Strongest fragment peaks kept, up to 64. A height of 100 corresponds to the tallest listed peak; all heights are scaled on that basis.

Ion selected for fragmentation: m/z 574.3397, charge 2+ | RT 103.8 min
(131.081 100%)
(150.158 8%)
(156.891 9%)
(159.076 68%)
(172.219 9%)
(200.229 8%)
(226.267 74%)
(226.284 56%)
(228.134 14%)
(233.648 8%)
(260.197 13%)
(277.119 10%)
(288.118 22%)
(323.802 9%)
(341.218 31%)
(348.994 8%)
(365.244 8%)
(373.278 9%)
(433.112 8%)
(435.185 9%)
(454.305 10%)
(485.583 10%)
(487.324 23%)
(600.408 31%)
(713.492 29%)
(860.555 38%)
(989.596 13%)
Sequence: SAEFILNLLK
Est. probability: 99%
Formula: C54H90N12O15
Theoretical neutral mass: 1146.6649 Da
Precursor error: -0.0 ppm
Protein: Uncharacterized protein (CHLRE_13g568900v5, A8HS59)
Protein positions: 89-98
Order taken from the database: S1-A2, L9-K10
Ion assignments:
mz,ion
131.081,a2
159.076,b2
228.134,LN internal
260.197,y2
277.119,EF internal
288.118,b3
341.218,ILN internal
373.278,y3
435.185,b4
487.324,y4
600.408,y5
713.492,y6
860.555,y7
989.596,y8

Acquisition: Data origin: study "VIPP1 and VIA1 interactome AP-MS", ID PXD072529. Organisms in this study: Synechocystis sp. PCC 6803 and Chlamydomonas reinhardtii. Proteins were proteolysed with trypsin. How were the ions fragmented? By HCD.